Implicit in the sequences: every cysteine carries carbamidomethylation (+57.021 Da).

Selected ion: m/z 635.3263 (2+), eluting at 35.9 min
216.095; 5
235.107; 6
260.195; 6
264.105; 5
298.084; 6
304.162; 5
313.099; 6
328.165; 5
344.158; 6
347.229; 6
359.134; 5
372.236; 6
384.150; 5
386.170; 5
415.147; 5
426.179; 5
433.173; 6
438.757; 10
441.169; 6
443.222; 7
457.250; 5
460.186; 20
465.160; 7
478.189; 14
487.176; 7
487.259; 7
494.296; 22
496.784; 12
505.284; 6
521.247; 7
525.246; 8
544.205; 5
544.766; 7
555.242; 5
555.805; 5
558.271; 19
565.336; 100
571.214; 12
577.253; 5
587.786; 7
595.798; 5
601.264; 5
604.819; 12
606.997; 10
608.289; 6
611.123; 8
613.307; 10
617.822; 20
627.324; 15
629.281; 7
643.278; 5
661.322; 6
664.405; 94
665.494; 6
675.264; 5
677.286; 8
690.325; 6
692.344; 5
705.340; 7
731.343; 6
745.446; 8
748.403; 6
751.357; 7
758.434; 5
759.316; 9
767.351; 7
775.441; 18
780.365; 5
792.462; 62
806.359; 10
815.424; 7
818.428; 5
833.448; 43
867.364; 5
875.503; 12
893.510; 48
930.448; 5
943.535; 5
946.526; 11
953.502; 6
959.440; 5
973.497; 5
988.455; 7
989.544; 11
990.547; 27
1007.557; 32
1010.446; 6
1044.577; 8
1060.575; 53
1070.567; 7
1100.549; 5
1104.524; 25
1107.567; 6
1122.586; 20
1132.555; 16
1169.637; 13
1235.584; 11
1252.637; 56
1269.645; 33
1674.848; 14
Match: FDNTQVAFSLK (confidence 99%)
Calculated mass: 1268.6401 Da; Bond coverage: 9 of 10; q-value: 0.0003; Precursor neutral mass: 1268.638 Da; Specificity: one end was not made by the enzyme; Order not shown by the fragments: L10-K11
Peak labels: a2 = 235.107; y2 = 260.195; int(NTQ) = 344.158; y3 = 347.229; b3-H2O = 359.134; int(NTQV) = 443.222; b4-H2O = 460.186; b4 = 478.189; y4 = 494.296; y5 = 565.336; y6 = 664.405; b7-NH3 = 759.316; y7-NH3 = 775.441; y7 = 792.462; y8-H2O = 875.503; y8 = 893.510; y9-H2O = 989.544; y9 = 1007.557; b9 = 1010.446; y10 = 1122.586; precursor = 1269.645

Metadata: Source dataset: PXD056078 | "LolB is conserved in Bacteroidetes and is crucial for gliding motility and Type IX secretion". Taxonomy: Flavobacterium johnsoniae. Peptides were produced with trypsin as the protease. Instrument used: timsTOF Pro.